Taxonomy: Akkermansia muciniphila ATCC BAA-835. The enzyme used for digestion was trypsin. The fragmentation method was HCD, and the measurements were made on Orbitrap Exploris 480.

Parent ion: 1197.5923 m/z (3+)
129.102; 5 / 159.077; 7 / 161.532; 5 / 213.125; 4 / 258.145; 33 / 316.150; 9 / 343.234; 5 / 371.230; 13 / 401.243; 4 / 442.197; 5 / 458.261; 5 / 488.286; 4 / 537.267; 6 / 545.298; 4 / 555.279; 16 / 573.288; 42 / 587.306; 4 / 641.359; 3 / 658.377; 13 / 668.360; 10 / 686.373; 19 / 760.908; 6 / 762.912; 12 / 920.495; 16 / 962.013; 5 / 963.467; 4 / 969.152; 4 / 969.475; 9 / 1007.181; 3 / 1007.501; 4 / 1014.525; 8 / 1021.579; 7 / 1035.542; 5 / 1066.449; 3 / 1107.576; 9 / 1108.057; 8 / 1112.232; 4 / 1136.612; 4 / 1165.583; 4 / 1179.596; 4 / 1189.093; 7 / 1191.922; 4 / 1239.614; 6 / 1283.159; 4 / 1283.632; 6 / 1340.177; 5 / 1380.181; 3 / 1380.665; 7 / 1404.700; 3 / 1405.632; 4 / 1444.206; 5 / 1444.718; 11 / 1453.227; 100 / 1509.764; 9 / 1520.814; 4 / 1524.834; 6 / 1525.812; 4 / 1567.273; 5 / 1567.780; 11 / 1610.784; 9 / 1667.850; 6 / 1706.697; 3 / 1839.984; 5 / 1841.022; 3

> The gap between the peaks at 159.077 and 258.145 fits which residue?
The two peaks differ by 99.068; this matches valine (V), residue mass 99.068.

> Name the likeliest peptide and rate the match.
TGVLSDIPENSTYWGMPAFPYKDATRQYAALK, 0.99

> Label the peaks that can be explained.
* 129.102 = y1-18
* 159.077 = b2
* 258.145 = b3
* 316.150 = LSD internal
* 343.234 = a4
* 371.230 = b4
* 458.261 = b5
* 545.298 = a6
* 555.279 = b6-18
* 573.288 = b6
* 658.377 = a7
* 668.360 = b7-18
* 686.373 = b7
* 762.912 = y13(2+)
* 920.495 = y16(2+)
* 1014.525 = y18(2+)
* 1021.579 = y9
* 1107.576 = y19(2+)
* 1136.612 = y10
* 1189.093 = y20(2+)
* 1191.922 = parent-17(3+)
* 1239.614 = y21(2+)
* 1283.159 = y22(2+)
* 1340.177 = y23(2+)
* 1404.700 = y24(2+)
* 1444.206 = y25-18(2+)
* 1444.718 = y25-17(2+)
* 1453.227 = y25(2+)
* 1509.764 = y26(2+)
* 1524.834 = y13
* 1567.273 = y27(2+)
* 1567.780 = y27(2+) 13C
* 1610.784 = y28(2+)
* 1839.984 = y16

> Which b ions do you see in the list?
b2, b3, b4, b5, b6 and b7.